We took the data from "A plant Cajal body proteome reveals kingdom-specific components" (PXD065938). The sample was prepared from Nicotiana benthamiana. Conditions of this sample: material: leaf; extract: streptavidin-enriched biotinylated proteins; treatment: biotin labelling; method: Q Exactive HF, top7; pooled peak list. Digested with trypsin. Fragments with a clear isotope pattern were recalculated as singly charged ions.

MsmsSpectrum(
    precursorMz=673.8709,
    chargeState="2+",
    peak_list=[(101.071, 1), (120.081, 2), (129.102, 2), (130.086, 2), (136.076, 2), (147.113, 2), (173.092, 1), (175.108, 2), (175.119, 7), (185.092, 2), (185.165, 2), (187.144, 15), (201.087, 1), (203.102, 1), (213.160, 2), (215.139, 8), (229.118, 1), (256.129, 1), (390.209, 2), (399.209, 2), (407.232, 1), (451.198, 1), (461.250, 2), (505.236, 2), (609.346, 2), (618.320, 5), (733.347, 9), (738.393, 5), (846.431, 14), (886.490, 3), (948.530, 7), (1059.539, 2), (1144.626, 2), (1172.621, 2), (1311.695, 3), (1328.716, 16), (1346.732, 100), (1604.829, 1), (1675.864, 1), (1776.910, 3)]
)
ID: QNRPIPYW[Trp->Kynurenin]IR (confidence 40%); or none of these (confidence 60%)
Marked peaks: a_1 at 101.07, Y immonium at 136.08, y_1 at 175.12, b_3 at 399.21, y_3-17 at 461.25, b_5 at 609.35, y_5 at 738.39, y_7 at 948.53, b_8 at 1059.54, a_9 at 1144.63, b_9 at 1172.62, parent at 1346.73